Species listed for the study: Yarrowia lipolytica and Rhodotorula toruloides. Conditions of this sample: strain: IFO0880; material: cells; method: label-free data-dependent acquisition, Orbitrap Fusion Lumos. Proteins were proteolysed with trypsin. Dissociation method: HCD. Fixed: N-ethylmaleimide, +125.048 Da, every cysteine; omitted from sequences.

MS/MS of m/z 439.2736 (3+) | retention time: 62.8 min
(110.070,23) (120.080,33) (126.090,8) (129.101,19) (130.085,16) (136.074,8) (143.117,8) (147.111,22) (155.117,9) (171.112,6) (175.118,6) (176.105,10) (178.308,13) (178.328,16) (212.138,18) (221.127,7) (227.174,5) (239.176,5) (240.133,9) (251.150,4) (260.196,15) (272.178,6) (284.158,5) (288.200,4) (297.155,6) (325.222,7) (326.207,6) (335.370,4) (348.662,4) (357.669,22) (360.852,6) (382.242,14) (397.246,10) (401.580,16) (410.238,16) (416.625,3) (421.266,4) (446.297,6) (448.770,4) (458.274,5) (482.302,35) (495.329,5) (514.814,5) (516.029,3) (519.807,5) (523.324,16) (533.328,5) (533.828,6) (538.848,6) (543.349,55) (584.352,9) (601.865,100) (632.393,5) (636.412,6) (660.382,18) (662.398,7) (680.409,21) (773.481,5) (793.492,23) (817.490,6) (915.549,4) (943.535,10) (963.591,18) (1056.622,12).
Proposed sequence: IGS[-18.0106]LGILHPSVLK
Est. probability: 90%
PTMs: dehydration on S3; Formula: C62H106N16O15; Theoretical neutral mass: 1314.8024 Da; Precursor error: -2.6 ppm; Order taken from the database: S10-V11
Ion assignments: 110.070 [immonium H], 129.101 [y1-H2O], 130.085 [y1-NH3], 143.117 [a2], 147.111 [y1], 171.112 [b2], 212.138 [a3], 227.174 [internal-IL], 240.133 [b3], 251.150 [internal-LH], 260.196 [y2], 272.178 [y5^2], 284.158 [internal-PSV], 297.155 [internal-GS[-18.0106]LG], 382.242 [a5], 397.246 [y7^2], 401.580 [y12^3], 410.238 [b5], 446.297 [y4], 482.302 [y9^2], 495.329 [a6], 519.807 [b11-H2O^2], 523.324 [b6], 538.848 [y10^2], 543.349 [y5], 601.865 [y12^2], 636.412 [b7], 662.398 [y6-H2O], 680.409 [y6], 773.481 [b8], 793.492 [y7], 963.591 [y9], 1056.622 [b11]